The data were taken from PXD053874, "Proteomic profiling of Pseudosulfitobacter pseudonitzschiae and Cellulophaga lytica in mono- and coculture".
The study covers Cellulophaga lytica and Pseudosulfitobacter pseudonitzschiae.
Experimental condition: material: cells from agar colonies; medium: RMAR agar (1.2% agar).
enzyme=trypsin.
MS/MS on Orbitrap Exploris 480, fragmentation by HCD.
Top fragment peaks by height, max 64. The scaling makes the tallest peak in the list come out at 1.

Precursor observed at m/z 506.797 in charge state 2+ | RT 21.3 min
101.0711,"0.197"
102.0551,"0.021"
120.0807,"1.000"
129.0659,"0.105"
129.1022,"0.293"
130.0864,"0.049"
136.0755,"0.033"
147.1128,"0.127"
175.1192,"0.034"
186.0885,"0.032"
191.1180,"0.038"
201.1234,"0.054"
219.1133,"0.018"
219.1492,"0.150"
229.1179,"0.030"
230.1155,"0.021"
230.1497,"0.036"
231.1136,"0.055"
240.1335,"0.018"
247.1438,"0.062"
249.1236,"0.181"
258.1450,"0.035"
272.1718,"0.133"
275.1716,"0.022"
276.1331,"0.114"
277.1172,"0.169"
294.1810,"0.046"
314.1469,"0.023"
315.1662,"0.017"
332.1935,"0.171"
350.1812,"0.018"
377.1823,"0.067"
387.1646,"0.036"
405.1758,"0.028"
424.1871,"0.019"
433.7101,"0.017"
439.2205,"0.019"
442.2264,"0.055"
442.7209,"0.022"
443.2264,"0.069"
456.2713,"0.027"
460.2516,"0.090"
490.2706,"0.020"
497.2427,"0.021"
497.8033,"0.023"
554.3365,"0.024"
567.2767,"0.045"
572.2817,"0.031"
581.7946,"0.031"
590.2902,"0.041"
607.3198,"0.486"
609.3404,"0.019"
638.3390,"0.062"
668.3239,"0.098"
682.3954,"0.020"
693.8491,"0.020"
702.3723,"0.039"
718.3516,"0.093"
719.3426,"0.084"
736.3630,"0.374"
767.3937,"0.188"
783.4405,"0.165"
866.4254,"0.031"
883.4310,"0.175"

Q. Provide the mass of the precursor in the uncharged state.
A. 1011.579 Da. Working: subtract the proton mass 1.00728 from the m/z, then multiply by 2.

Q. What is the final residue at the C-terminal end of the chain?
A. It is lysine (K).

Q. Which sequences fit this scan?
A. TKTQFIFK, almost certain

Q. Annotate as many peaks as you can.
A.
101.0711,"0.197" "imm(Q)"
102.0551,"0.021" "unassigned"
120.0807,"1.000" "imm(F)"
129.0659,"0.105" "unassigned"
129.1022,"0.293" "y1-18"
130.0864,"0.049" "y1-17"
136.0755,"0.033" "unassigned"
147.1128,"0.127" "y1"
175.1192,"0.034" "unassigned"
186.0885,"0.032" "unassigned"
191.1180,"0.038" "unassigned"
201.1234,"0.054" "unassigned"
219.1133,"0.018" "unassigned"
219.1492,"0.150" "unassigned"
229.1179,"0.030" "unassigned"
230.1155,"0.021" "unassigned"
230.1497,"0.036" "b2"
231.1136,"0.055" "unassigned"
240.1335,"0.018" "unassigned"
247.1438,"0.062" "unassigned"
249.1236,"0.181" "unassigned"
258.1450,"0.035" "unassigned"
272.1718,"0.133" "unassigned"
275.1716,"0.022" "unassigned"
276.1331,"0.114" "unassigned"
277.1172,"0.169" "unassigned"
294.1810,"0.046" "y2"
314.1469,"0.023" "unassigned"
315.1662,"0.017" "unassigned"
332.1935,"0.171" "unassigned"
350.1812,"0.018" "unassigned"
377.1823,"0.067" "internal TQF"
387.1646,"0.036" "unassigned"
405.1758,"0.028" "unassigned"
424.1871,"0.019" "unassigned"
433.7101,"0.017" "unassigned"
439.2205,"0.019" "unassigned"
442.2264,"0.055" "b4-17"
442.7209,"0.022" "unassigned"
443.2264,"0.069" "unassigned"
456.2713,"0.027" "y7^2+"
460.2516,"0.090" "unassigned"
490.2706,"0.020" "unassigned"
497.2427,"0.021" "unassigned"
497.8033,"0.023" "unassigned"
554.3365,"0.024" "y4"
567.2767,"0.045" "unassigned"
572.2817,"0.031" "unassigned"
581.7946,"0.031" "unassigned"
590.2902,"0.041" "unassigned"
607.3198,"0.486" "unassigned"
609.3404,"0.019" "unassigned"
638.3390,"0.062" "unassigned"
668.3239,"0.098" "unassigned"
682.3954,"0.020" "y5"
693.8491,"0.020" "unassigned"
702.3723,"0.039" "unassigned"
718.3516,"0.093" "unassigned"
719.3426,"0.084" "unassigned"
736.3630,"0.374" "unassigned"
767.3937,"0.188" "unassigned"
783.4405,"0.165" "y6"
866.4254,"0.031" "unassigned"
883.4310,"0.175" "unassigned"
Likely interfering peptide: GAFEFQGQK (2+, m/z 506.25): b2 129.0659, y2 275.1716, b3 276.1331, y3 332.1935, b4 405.1758, y4 460.2516, y5 607.3198, y6 736.3630, y7 883.4310